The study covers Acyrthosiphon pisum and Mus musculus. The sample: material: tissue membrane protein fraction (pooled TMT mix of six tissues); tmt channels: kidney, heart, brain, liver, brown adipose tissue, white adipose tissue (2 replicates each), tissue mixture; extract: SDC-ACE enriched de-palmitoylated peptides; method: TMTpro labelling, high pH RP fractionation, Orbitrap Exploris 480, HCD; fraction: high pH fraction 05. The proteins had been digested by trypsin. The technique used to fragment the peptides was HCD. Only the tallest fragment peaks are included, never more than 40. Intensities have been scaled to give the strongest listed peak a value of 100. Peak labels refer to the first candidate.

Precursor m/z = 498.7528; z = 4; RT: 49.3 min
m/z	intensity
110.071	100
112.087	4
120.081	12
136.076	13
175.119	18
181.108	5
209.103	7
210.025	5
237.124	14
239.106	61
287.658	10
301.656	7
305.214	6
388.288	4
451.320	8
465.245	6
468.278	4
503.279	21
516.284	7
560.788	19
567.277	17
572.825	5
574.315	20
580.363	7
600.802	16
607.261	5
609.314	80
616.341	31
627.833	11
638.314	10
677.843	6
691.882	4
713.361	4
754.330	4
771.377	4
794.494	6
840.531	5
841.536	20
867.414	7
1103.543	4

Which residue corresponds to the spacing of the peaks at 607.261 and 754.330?
Gap of 147.069 observed, consistent with residue mass 147.068 for phenylalanine (F).

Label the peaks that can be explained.
175.119 [y1]; 607.261 [y5]; 754.330 [y6]; 867.414 [y7]; 560.788 [y9(2+)]; 609.314 [y10(2+)]; 677.843 [y11(2+)]; 713.361 [y12(2+)]; 567.277 [b2]; 638.314 [b3]; 1103.543 [y9-NH3]; 600.802 [y10-NH3(2+)]; 503.279 [b2-CH4SO]; 574.315 [b3-CH4SO]; 181.108 [internal AH-CO]; 209.103 [internal AH]; 110.071 [immonium H]; 112.087 [immonium R-NH3]; 120.081 [immonium F]; 305.214 [whole tag]

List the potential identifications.
[TMTpro]-M[Oxidation]DAHPPRLFAC[Carbamidomethyl]SNR
Confidence in the match: 99%
Runners-up: none

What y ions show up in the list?
y1, y5, y6, y7, y9, y10, y11 and y12.

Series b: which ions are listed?
b2 and b3.

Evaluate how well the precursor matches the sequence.
Theoretical m/z = 498.7520, thus error = +1.5 ppm.

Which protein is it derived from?
Gelsolin (Gsn, P13020, Mus musculus), residues 660 to 673.